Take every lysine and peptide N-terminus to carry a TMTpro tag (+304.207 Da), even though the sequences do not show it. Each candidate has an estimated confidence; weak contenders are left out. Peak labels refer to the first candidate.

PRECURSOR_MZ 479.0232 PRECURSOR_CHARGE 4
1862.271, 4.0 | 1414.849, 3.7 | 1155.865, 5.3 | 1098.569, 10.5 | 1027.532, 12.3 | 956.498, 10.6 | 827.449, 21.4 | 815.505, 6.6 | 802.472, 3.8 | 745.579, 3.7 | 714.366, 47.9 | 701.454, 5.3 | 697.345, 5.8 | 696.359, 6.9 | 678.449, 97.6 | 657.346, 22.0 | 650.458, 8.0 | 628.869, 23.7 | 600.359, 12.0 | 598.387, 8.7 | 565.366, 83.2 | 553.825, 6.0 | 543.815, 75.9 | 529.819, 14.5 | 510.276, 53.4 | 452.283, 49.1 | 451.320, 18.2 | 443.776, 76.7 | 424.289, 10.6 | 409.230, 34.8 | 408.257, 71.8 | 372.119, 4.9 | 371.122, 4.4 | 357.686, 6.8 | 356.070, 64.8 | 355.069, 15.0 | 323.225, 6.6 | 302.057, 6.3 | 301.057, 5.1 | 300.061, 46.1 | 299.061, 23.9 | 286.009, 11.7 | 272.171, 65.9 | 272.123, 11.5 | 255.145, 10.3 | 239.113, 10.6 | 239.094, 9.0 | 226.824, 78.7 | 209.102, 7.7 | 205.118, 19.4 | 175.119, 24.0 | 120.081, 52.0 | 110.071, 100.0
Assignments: 110.071 immonium H; 120.081 immonium F; 175.119 y(1); 205.118 y(3)^2+; 209.102 int HA; 239.113 int TH; 255.145 y(2)-NH3; 272.123 int AAE; 272.171 y(2); 357.686 y(6)^2+; 408.257 b(4)^2+; 409.230 y(3); 424.289 a(1); 443.776 b(5)^2+; 452.283 b(1); 510.276 y(4); 543.815 b(7)^2+; 565.366 b(2); 600.359 b(8)^2+; 628.869 b(9)^2+; 650.458 a(3); 657.346 y(5); 678.449 b(3); 696.359 y(6)-H2O; 697.345 y(6)-NH3; 714.366 y(6); 815.505 b(4); 827.449 y(7); 956.498 y(8); 1027.532 y(9); 1098.569 y(10)
Best match: FLLHAAELGFTHPR [99%]
Formula: C84[13C]7H138N22[15N]2O21 | Precursor error: -0.4 ppm | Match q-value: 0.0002 | Source protein: Pseudouridine synthase (rluD, Q6MGX8) | Order not shown by the fragments: none

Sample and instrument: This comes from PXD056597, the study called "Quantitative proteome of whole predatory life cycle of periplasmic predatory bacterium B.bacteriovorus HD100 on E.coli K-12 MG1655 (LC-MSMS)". The sample under study is from Bdellovibrio bacteriovorus HD100. Recorded for this sample: strain: HD100 and K-12 MG1655; material: cell pellet; genotype: wild type; medium: Ca/HEPES buffer. The digest was prepared with trypsin. Source instrument: Orbitrap Fusion Lumos.